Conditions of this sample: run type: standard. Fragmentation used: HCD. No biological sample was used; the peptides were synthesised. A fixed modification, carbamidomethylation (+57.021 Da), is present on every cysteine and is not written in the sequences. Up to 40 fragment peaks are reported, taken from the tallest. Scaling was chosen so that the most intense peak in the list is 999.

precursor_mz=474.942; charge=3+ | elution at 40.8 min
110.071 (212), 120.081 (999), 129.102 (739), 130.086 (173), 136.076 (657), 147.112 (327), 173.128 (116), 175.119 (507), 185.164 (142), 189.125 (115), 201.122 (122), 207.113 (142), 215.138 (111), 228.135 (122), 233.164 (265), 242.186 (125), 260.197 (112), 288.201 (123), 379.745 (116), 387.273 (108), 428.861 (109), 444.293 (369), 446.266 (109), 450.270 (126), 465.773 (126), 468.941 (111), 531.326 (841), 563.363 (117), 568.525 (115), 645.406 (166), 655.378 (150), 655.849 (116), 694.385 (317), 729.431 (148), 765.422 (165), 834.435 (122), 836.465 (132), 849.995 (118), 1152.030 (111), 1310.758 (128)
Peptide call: MKTLIAAYSGVLR
Confidence: 0.98
Bond coverage: 8 of 12 | Neutral mass: 1421.804 Da
Peaks accounted for:
mz,ion
136.08,imm. Y
175.12,y1
288.20,y2
387.27,y3
444.29,y4
468.94,parent-H2O+++
531.33,y5
694.39,y6
729.43,b7
765.42,y7
836.47,y8